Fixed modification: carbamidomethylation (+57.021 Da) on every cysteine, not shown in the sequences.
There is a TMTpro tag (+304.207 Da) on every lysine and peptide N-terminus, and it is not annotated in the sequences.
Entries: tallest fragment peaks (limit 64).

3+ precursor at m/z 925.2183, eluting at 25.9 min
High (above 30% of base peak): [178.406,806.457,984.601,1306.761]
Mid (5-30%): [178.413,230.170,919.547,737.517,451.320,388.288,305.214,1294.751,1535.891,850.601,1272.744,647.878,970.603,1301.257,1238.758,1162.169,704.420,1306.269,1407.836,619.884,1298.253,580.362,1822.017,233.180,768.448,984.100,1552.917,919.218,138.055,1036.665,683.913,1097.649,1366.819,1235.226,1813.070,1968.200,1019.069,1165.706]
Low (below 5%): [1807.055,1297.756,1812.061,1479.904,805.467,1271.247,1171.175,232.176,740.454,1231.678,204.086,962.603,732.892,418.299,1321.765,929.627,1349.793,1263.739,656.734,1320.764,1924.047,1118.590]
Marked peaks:
ion	m/z
y1	451.320
y2	580.362
y4	806.457
y5	1238.758
y5 2+	619.884
y6	1366.819
y6 2+	683.913
y7	1479.904
y7 2+	740.454
y11	1924.047
y12 2+	1019.069
b1	737.517
b2	850.601
b4	1036.665
b5	1165.706
b6	1294.751
b6 2+	647.878
b7	1407.836
b7 2+	704.420
b8	1535.891
b8 2+	768.448
b9	1968.200
b9 2+	984.601
b11 2+	1097.649
b12 2+	1162.169
y6-NH3	1349.793
precursor-H2O 3+	919.218
precursor-NH3 3+	919.547
cleaved tag	305.214
Top hit: KIGEEEIQKPEEK
Match probability: 99%
PTMs: only the fixed ones
Theoretical neutral mass: 2772.6379 Da
Backbone bonds with an ion: 10 of 12
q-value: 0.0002
Protein: Splicing factor 3A subunit 1 (SF3A1, Q15459)
Protein positions: 487-499
Measured neutral mass: 2772.633 Da

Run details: The material is from Homo sapiens. Conditions of this sample: strain: HCT116; material: cell lysate; extract: soluble fraction after 48-58 °C heat gradient; multiplexed treatments: water control, O-acetyl-ADP-ribose, ADP-ribose, nicotinamide, NAD, AMP (1 mM each). Proteolysis was carried out with trypsin. Fragmentation by HCD; spectra measured on Orbitrap Fusion Lumos.